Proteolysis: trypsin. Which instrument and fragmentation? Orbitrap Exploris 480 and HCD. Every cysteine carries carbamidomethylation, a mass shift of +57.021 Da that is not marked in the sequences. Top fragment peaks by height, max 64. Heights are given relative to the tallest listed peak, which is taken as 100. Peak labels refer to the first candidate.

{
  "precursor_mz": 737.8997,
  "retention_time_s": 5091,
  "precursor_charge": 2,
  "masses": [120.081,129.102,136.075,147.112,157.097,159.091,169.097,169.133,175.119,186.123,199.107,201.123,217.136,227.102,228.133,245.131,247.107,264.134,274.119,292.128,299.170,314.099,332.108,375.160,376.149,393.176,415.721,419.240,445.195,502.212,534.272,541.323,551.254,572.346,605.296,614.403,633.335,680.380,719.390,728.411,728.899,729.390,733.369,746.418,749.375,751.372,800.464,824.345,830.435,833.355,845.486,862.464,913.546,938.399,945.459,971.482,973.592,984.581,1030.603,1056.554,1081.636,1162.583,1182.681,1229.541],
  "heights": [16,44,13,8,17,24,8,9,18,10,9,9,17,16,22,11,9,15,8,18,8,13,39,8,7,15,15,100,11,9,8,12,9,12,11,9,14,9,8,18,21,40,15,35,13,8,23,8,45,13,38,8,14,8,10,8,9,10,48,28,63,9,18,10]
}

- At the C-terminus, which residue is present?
  Arginine (R).

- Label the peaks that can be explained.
  175.119	y1
419.240	y3
633.335	y5
746.418	y6
845.486	y7
1030.603	y9
572.346	y10++
680.380	y12++
332.108	b3
445.195	b4
502.212	b5
1056.554	b10
728.411	y6-H2O
314.099	b3-H2O
728.899	parent-H2O++
186.123	internal GK
120.081	immonium F

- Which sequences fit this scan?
  DTDIGKVIVDPFR
Confidence: 0.99
Probable second peptide in the scan: QYTPALADLNIVR (2+, m/z 737.41): b2 292.128, b3 393.176, y7 800.464, y8 913.546, y9 984.581, y10 1081.636, y11 1182.681